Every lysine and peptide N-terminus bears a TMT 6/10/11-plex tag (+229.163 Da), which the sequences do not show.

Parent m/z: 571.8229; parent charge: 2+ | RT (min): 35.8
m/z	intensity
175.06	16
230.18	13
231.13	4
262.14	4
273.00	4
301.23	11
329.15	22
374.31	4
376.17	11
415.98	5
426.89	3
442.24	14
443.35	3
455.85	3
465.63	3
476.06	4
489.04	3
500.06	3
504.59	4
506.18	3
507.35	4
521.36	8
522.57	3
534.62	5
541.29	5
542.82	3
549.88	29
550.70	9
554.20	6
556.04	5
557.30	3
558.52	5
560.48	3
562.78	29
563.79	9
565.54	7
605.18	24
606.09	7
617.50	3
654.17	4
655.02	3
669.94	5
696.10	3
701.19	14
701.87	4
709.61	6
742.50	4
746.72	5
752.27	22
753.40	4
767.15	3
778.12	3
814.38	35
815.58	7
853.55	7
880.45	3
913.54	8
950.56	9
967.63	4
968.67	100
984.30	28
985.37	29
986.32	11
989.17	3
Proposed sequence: VLYFTDR
ID confidence: 98%
Molecular formula: C51[13C]4H84N11[15N]O14
Calculated monoisotopic mass: 1141.6334 Da
Precursor error: -1.9 ppm
Explained intensity: 51%
Protein match: Dixin (DIXDC1, Q155Q3)
Position in protein: 603-609
Taxon: Homo sapiens
Precursor neutral mass: 1141.631 Da
Order taken from the database: none
Peaks accounted for: y1 (175.06), y2-NH3 (273.00), a1 (301.23), b1 (329.15), b2 (442.24), b2 13C (443.35), p-H2O++ (562.78), b3 (605.18), b3 13C (606.09), y5 (701.19), b4 (752.27), b4 13C (753.40), y6 (814.38), b5 (853.55), b6-H2O (950.56), b6 (968.67)

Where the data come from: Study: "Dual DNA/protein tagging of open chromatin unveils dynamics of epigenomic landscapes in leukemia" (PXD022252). The sample was obtained from Homo sapiens. Experimental condition: material: nuclear lysate; extract: streptavidin enrichment of biotin-tagged chromatin proteins. Enzyme used for proteolysis: trypsin. The instrument was LTQ Orbitrap, and the fragmentation method was CID. Fragment tolerance: 0.5 m/z.